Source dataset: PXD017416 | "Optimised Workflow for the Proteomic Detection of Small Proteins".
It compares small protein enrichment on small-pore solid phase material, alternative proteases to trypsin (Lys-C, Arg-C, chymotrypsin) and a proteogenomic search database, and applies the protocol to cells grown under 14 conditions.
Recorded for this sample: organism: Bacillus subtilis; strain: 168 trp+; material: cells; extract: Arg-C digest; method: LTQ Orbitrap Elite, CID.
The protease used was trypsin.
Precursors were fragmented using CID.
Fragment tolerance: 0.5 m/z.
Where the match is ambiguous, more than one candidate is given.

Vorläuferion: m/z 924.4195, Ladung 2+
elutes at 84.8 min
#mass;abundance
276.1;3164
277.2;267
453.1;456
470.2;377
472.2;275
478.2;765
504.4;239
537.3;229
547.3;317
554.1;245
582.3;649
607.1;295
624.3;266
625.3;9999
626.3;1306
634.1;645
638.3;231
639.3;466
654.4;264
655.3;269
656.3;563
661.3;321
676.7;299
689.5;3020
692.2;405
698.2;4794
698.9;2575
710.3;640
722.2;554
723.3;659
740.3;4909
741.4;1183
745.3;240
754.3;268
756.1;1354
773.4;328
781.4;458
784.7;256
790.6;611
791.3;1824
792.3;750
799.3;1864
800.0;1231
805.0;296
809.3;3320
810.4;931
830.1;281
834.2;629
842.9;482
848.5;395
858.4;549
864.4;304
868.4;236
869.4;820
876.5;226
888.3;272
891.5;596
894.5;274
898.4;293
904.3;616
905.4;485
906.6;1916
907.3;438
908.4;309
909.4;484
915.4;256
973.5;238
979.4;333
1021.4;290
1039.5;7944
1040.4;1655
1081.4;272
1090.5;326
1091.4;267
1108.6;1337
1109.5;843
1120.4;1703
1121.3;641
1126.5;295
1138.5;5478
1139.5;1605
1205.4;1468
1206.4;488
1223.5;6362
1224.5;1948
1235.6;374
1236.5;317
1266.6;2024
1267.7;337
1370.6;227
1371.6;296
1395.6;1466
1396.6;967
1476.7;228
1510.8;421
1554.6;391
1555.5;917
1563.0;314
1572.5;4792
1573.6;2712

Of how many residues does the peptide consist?
Peptide length = 16 residues.

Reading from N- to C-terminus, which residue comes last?
R, arginine.

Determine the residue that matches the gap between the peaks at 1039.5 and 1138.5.
Difference 99.0, in line with valine (V) (residue mass 99.1).

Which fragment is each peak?
- y2 +TR, 276.1
- y4 +SD, 478.2
- y5 +F, 625.3
- y6 +D, 740.3
- y7 +E, 869.4
- y9 +LG, 1039.5
- y10 +V, 1138.5
- y11 +K, 1266.6
- y12 +E, 1395.6
- y12 2+, 698.2
- y13 2+ +D, 756.1
- y14 2+ +S, 799.3
- y15 2+ +S, 842.9
- b4, 453.1
- b5 +E, 582.3
- b6 +K, 710.3
- b7 +V, 809.3
- b9 +LG, 979.4
- b10 +E, 1108.6
- b11 +D, 1223.5
- b12 +F, 1370.6
- b14 +SD, 1572.5
- y6-H2O, 722.2
- y6-NH3, 723.3
- y8-NH3, 909.4
- y9-H2O, 1021.4
- y10-H2O, 1120.4
- y12-H2O 2+, 689.5
- b6-H2O, 692.2
- b7-H2O, 791.3
- b8-H2O, 904.3
- b10-H2O, 1090.5
- b11-H2O, 1205.4
- b14-H2O, 1554.6
- b14-NH3, 1555.5
- a5, 554.1
- precursor-H2O 2+, 915.4
- y5 13C, 626.3
- y6 13C, 741.4
- b7 13C, 810.4
- y9 13C, 1040.4
- b10 13C, 1109.5
- y10-H2O 13C, 1121.3
- y10 13C, 1139.5
- b11 13C, 1224.5
- y11 13C, 1267.7
- y12 13C, 1396.6
- b14 13C, 1573.6

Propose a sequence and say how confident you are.
YSSDEKVLGEDFSDTR
Chance of being right: 0.99